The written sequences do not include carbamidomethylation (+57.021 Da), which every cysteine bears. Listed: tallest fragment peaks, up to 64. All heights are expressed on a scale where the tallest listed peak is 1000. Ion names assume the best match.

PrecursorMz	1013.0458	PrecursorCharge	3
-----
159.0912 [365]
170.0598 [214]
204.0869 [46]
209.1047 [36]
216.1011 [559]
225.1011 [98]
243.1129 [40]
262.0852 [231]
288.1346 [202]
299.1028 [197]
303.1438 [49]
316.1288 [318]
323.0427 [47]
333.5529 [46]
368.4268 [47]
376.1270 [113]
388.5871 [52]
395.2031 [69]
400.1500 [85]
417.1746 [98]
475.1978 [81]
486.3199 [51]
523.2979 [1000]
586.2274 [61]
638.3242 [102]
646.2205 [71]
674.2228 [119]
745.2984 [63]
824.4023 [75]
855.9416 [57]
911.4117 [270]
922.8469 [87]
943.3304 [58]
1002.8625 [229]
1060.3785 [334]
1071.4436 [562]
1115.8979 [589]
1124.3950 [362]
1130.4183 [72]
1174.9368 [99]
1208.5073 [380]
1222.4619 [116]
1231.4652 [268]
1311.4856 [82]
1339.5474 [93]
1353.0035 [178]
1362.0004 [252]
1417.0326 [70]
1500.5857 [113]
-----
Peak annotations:
mz,ion
523.2979,y4
638.3242,y5
911.4117,y8
1071.4436,y9
1208.5073,y10
1339.5474,y11
922.8469,y15^2+
1002.8625,y16^2+
1060.3785,y17^2+
1124.3950,y18^2+
316.1288,b2
417.1746,b3
1115.8979,y18-17^2+
1222.4619,y20-17^2+
1353.0035,y22-17^2+
1417.0326,y23-18^2+
674.2228,b5-17
288.1346,a2
262.0852,internal TC
376.1270,internal TCN
475.1978,internal TCNV
159.0912,immonium W
Ranking: {"WETCNVQDCSEECMHCSGEDYRGK": 0.99}
Molecular formula: C119H177N37O47S5; Precursor error: -1.5 ppm; Matched intensity: 67%; Backbone bonds with an ion: 12 of 23; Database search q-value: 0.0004; Protein: Plasminogen (plg, A0A1S3S8H0); Protein positions: 172-195; Taxon: Salmo salar; Measured neutral mass: 3036.116 Da; Stretches of unproven order: W1-E2, C4-V6, S10-C13, S17-E19, Y21-K24

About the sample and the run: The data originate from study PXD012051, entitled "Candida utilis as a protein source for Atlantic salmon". Species of origin: Salmo salar. Recorded for this sample: material: blood plasma. Protease used: trypsin. For these measurements the instrument was Q Exactive.